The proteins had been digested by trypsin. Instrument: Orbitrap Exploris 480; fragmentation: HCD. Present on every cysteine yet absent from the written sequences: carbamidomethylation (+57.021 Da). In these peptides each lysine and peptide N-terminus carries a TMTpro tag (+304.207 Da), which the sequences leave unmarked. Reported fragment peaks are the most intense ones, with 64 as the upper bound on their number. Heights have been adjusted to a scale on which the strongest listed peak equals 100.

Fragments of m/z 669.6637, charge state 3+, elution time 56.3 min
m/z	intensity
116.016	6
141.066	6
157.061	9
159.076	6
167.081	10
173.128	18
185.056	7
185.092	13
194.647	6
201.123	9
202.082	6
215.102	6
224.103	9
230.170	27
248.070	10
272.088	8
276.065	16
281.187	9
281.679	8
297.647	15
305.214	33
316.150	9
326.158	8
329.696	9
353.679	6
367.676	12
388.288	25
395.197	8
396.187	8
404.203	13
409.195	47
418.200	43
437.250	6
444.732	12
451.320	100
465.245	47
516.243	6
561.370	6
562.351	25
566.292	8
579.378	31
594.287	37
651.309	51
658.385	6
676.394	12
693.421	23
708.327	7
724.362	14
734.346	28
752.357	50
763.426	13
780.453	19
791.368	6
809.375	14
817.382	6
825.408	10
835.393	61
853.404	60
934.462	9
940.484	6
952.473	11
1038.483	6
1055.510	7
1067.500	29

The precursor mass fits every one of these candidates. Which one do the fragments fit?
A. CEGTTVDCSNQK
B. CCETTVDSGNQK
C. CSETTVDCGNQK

The answer is A, CEGTTVDCSNQK.

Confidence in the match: confident, 99%
Explained peaks: y1 451.320, b5-H2O 835.393, b5 853.404, b3 651.309, b4 752.357, b1 465.245, b2 594.287, cleaved tag 305.214, y2 579.378, b7 1067.500, b4-H2O 734.346, y2-NH3 562.351, y3 693.421, y4 780.453, int TV-CO 173.128, int DC 276.065, a4 724.362, y4-NH3 763.426, y3-NH3 676.394, b6 952.473, a5 825.408, int CS 248.070, int TV 201.123, int TVD 316.150, b6-H2O 934.462, y2-NH3 2+ 281.679, a2 566.292, y6 1055.510, a1 437.250, int VD 215.102, y2-H2O 561.370, int SN 202.082, int GT 159.076, int GT-H2O 141.066, y6-NH3 1038.483, y5 940.484